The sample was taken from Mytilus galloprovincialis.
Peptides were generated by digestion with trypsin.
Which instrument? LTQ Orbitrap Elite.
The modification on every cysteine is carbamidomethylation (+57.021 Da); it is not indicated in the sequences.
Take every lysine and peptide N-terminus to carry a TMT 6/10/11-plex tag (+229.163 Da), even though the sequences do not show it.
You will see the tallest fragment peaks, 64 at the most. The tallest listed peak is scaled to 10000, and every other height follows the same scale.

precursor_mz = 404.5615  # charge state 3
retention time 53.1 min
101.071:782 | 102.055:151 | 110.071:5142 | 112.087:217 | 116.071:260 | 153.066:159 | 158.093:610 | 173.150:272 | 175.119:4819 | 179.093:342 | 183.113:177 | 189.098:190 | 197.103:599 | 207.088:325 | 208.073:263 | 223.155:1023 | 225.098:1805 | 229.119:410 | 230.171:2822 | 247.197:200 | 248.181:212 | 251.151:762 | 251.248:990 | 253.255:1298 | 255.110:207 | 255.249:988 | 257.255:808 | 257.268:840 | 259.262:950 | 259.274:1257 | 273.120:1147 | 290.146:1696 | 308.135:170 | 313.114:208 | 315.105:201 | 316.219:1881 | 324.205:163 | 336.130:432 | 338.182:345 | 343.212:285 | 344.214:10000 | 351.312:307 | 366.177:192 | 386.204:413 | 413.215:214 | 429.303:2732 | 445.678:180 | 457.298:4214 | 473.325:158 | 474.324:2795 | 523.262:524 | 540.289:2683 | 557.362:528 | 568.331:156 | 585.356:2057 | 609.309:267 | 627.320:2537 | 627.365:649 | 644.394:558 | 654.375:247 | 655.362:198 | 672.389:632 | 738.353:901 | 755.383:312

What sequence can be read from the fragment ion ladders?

Charge 3+ and m/z 404.5615 put the neutral mass of the precursor at 1210.663 Da.

y ladder (C-terminus first), start = water + proton (19.018):
y1 175.119: +156.101 = R
y2 290.146: +115.027 = D
y4 540.289: +250.143 = possibly H + L/I (order not shown)
y5 627.320: +87.031 = S
y6 755.383: +128.063 = Q
Subtracting the last y ion from MH+: 456.29 = possibly A + R, or L/I + N, or Q + V, after taking off the terminal +229.16 (order not shown)

b ions, from the N-terminus, starting at a proton (1.007):
b1 344.214: +343.207 = N with the terminal +229.16
b2 457.298: +113.084 = L/I
b3 585.356: +128.058 = Q
b4 672.389: +87.033 = S

Putting the steps together: NLQS[gap 250.143]DR. This is not a full sequence. I and L are not distinguished.

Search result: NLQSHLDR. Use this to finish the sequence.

250.143: HL, 250.143 by calculation
The whole peptide comes to 1210.662 Da, against 1210.663 measured.

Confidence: 0.99
Marked peaks: b1+ (344.21), imm H (110.07), y1+ (175.12), b2+ (457.30), cleaved tag (230.17), a2+ (429.30), y4+ (540.29), y5+ (627.32), b3+ (585.36), a1+ (316.22), internal SH (225.10), y2+ (290.15), y2-NH3+ (273.12), internal HL-CO (223.16), y6-NH3+ (738.35), imm Q (101.07), internal HL (251.15), b4+ (672.39), y1-NH3+ (158.09), internal SH-CO (197.10), a4+ (644.39), a3+ (557.36), y4-NH3+ (523.26), y3-NH3+ (386.20), internal LD (229.12), internal SHL (338.18), internal SH-H2O (207.09), y6+ (755.38), y5-H2O+ (609.31), b4-H2O+ (654.38), imm R-NH3 (112.09), b4-NH3+ (655.36), internal HLD (366.18), b3-NH3+ (568.33)